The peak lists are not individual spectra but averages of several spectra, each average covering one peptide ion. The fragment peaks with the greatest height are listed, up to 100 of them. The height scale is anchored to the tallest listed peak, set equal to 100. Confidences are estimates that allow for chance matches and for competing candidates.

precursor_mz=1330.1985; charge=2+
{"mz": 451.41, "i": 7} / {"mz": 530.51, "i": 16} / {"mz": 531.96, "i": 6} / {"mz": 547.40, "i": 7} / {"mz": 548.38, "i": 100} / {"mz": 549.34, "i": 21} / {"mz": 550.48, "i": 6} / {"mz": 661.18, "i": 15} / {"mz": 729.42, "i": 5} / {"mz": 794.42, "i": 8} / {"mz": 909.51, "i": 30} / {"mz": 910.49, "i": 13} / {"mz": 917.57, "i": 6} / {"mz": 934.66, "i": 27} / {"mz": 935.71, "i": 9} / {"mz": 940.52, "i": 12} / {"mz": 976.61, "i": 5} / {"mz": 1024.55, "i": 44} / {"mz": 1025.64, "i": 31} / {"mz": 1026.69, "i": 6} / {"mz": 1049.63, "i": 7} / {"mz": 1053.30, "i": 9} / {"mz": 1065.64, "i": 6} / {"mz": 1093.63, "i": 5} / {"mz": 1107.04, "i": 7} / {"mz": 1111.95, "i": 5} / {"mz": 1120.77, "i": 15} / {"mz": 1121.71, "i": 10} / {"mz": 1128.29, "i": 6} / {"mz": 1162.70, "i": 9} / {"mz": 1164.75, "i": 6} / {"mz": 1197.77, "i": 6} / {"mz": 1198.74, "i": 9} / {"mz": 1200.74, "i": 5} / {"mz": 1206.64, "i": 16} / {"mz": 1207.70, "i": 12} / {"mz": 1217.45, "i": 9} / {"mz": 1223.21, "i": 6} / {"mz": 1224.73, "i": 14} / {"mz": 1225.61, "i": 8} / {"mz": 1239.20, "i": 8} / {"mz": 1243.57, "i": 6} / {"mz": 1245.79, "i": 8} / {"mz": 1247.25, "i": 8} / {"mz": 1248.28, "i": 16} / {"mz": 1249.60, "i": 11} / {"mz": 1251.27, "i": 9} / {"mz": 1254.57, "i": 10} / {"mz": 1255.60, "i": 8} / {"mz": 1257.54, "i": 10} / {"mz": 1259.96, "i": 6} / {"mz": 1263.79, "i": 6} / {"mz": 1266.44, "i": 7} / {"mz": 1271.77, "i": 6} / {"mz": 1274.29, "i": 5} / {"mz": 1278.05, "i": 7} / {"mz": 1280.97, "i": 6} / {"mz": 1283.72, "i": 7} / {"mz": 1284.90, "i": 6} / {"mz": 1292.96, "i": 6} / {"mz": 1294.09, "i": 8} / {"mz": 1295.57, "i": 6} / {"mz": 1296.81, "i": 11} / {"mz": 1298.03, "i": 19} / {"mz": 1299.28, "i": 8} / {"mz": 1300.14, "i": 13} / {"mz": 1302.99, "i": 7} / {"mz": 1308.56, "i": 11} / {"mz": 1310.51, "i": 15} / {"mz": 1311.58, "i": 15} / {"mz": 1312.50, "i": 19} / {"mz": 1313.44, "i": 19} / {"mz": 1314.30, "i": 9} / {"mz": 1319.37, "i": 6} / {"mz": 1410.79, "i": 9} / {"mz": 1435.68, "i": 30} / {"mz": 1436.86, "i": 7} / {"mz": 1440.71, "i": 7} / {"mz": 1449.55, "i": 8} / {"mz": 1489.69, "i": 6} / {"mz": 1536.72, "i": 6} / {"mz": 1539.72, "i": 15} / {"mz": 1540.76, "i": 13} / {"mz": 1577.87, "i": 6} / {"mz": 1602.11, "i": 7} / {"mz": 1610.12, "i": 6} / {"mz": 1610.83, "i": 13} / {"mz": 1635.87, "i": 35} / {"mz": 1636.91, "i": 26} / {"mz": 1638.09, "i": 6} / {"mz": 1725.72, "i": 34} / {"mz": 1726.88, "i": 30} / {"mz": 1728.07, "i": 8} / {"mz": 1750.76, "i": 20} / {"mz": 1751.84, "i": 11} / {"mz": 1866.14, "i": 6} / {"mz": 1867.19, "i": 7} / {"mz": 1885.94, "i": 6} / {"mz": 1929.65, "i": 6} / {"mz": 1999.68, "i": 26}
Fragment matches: y1 (451.41) | y2-18 (530.51) | y2 (548.38) | y2 isotope (549.34) | b4 (794.42) | b5 (909.51) | b5 isotope (910.49) | y5-17 (917.57) | y5 (934.66) | y5 isotope (935.71) | b6 (1024.55) | b6 isotope (1025.64) | y6 (1049.63) | b7-18 (1093.63) | y7 (1120.77) | b8-18 (1206.64) | b8 (1224.73) | b8 isotope (1225.61) | y8 (1249.60) | b9 (1410.79) | y9 (1435.68) | y9 isotope (1436.86) | b10 (1539.72) | b10 isotope (1540.76) | b11 (1610.83) | y11 (1635.87) | y11 isotope (1636.91) | b12 (1725.72) | b12 isotope (1726.88) | y12 (1750.76) | y12 isotope (1751.84) | b13 (1885.94)
Top candidate: [+304.2054]-LNYVDDSIWEADC[+57.0215]LIPK[+304.2054]
Estimated confidence: 0.99
Modifications: an iTRAQ 8-plex tag on the N-terminus, carbamidomethylation on C13 and an iTRAQ 8-plex tag on K17
Formula: C106[13C]14H187N27[15N]2O36S
Explained intensity: 52%
Cleavages seen: 11 of 16
Source protein: 4-alpha-glucanotransferase DPE2 (DPE2, Q8RXD9)
Order not shown by the fragments: L1-V4, S7-I8

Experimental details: Material from Arabidopsis thaliana was analysed. Fragmentation method: CID. Fragment m/z values are accurate only to about 0.5.